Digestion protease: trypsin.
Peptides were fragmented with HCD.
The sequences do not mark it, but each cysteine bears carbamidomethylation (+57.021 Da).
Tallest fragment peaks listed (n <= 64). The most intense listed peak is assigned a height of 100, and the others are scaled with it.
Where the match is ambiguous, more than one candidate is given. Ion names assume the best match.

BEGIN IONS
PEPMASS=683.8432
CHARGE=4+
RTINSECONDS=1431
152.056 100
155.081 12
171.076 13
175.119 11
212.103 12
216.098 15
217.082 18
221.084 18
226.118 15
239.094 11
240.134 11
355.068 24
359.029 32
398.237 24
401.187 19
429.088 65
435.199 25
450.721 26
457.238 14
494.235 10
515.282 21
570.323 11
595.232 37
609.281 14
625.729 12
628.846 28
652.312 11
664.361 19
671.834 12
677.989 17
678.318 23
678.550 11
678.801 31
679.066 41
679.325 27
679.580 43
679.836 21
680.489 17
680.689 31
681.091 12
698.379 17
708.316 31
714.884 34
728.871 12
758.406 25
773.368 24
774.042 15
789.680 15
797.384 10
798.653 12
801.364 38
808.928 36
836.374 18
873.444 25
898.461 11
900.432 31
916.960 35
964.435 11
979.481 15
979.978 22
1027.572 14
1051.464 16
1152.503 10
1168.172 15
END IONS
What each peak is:
| m/z | ion |
|---|---|
| 398.237 | y4 |
| 1027.572 | y10 |
| 628.846 | y13++ |
| 664.361 | y14++ |
| 714.884 | y15++ |
| 758.406 | y16++ |
| 808.928 | y17++ |
| 873.444 | y18++ |
| 916.960 | y19++ |
| 801.364 | b7 |
| 401.187 | b7++ |
| 900.432 | b8 |
| 450.721 | b8++ |
| 494.235 | b9++ |
| 609.281 | b11++ |
| 652.312 | b6-H2O |
| 773.368 | a7 |
| 679.580 | precursor-NH3++++ |
| 679.836 | precursor-NH3++++ iso1 |
Leading candidate: NQRPSSMVSETSTAGTASTLEAKPGPK (90%)
Elemental formula: C112H190N34O43S; Calculated mass: 2731.3447 Da; Precursor mass error: -0.4 ppm; Matched intensity: 34%
Probable co-eluting peptide: NKDVLQAETSQQLCCQK/3 at m/z 683.99, with y3 435.199, b4 457.238, b5 570.323, y4 595.232, b6 698.379, y5 708.316, y6 836.374, b8 898.461, y7 964.435, y8 1051.464, y9 1152.503